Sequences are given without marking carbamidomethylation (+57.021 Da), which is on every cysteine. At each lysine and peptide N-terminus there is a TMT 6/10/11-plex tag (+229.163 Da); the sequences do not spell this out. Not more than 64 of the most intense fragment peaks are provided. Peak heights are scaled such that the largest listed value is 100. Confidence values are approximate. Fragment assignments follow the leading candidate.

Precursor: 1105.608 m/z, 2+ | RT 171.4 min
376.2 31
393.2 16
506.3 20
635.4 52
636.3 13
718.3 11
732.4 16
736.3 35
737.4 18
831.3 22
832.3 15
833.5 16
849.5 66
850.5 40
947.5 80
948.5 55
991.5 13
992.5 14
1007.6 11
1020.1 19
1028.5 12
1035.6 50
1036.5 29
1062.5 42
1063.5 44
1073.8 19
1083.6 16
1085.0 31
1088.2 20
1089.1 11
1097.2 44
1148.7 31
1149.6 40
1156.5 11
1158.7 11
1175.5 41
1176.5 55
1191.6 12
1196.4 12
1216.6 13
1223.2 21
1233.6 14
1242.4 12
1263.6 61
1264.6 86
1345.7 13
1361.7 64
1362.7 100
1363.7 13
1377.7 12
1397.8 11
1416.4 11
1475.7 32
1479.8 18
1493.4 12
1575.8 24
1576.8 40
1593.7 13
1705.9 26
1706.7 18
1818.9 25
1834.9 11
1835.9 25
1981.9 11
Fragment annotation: y1 +K at 376.2, y4 +NLE at 732.4, y5 +T at 833.5, y6 +N at 947.5, y7 +D at 1062.5, y8 +L at 1175.5, y9 +W at 1361.7, y11 +TL at 1575.8, b1 +Y at 393.2, b2 +L at 506.3, b3 +E at 635.4, b4 +T at 736.3, b5 +L at 849.5, b6 +W at 1035.6, b7 +L at 1148.7, b8 +D at 1263.6, b9 +N at 1377.7, b12 +TNL at 1705.9, b13 +E at 1834.9, b4-H2O at 718.3, a6 at 1007.6, b3 M+1 at 636.3, b4 M+1 at 737.4, b5 M+1 at 850.5, y6 M+1 at 948.5, b6 M+1 at 1036.5, b12 M+1 at 1706.7
Call: YLETLWLDNTNLEK
Match confidence: high, 99%
Theoretical neutral mass: 2209.2036 Da
Intensity explained: 50%
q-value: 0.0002
Species: Homo sapiens
Measured neutral mass: 2209.201 Da

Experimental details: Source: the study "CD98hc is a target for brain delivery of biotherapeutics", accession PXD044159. Organism: Homo sapiens. Peptides were produced with trypsin as the protease. MS instrument: Orbitrap Fusion | fragmentation: CID. MS2 resolution: low (0.5 m/z tolerance).